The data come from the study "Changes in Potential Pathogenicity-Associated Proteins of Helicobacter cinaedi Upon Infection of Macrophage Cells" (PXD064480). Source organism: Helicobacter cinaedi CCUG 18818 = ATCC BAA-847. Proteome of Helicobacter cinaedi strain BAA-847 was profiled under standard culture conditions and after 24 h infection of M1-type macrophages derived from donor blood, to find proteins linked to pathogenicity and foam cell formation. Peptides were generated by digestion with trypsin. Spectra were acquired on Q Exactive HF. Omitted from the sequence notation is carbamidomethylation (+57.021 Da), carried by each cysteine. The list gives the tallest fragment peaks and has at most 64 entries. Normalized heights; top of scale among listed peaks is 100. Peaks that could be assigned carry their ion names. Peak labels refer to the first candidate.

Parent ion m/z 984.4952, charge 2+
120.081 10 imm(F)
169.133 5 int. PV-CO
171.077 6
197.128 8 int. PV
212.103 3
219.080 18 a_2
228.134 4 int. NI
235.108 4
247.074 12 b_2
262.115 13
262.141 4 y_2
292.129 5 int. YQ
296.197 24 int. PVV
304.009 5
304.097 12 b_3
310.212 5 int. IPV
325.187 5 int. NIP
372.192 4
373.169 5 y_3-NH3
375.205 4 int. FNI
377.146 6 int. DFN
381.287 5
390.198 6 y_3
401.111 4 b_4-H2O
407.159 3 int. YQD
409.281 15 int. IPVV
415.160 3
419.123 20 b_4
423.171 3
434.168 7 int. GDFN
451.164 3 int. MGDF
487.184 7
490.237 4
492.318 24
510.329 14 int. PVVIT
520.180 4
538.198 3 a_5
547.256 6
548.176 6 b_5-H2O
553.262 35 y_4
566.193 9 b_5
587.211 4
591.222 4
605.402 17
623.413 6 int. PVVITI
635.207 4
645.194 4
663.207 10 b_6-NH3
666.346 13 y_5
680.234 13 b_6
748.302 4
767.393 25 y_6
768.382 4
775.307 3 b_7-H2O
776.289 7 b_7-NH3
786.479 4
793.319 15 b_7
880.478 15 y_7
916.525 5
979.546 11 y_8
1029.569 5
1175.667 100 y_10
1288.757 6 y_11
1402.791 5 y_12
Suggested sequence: DMGDFNIPVVITIYQDK (prob. 0.99)
Chemical formula: C89H138N20O28S | Monoisotopic mass: 1966.9710 Da | Mass error: +2.5 ppm | Explained intensity: 77% | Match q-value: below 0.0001 | Protein: Large ribosomal subunit protein uL11 (rplK, A0AAI8QGS6) | Position in protein: 48-64 | Taxon: Helicobacter cinaedi | Precursor neutral mass: 1966.976 Da | Residues whose order the peaks leave open: D1-M2, P8-V9, D16-K17